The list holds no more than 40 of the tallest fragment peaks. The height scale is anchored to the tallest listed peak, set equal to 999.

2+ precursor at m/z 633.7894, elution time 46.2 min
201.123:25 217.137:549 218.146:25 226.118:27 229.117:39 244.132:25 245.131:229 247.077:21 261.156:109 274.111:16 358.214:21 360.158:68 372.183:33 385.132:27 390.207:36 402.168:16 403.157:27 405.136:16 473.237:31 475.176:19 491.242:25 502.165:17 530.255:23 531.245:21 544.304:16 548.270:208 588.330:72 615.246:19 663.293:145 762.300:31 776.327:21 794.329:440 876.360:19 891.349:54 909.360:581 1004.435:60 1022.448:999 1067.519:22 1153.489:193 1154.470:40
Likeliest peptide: LMLDMDGTENK (0.50) or IMLDMDGTENK (0.50)
Leucine and isoleucine cannot be told apart here.
Ion assignments (top candidate):
y2 +NK 261.156
y4 +TE 491.242
y5 +G 548.270
y6 +D 663.293
y7 +M 794.329
y8 +D 909.360
y9 +L 1022.448
y10 +M 1153.489
b2 +LM 245.131
b3 +L 358.214
b4 +D 473.237
b7 +MDG 776.327
y2-NH3 244.132
y3-H2O 372.183
y5-H2O 530.255
y5-NH3 531.245
y8-H2O 891.349
y9-H2O 1004.435
a2 217.137
internal-LD-CO 201.123
internal-LD 229.117
internal-MLD 360.158

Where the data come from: The analysed material came from Oncorhynchus mykiss. For digestion, trypsin was used. The mass spectrometer was TripleTOF 5600.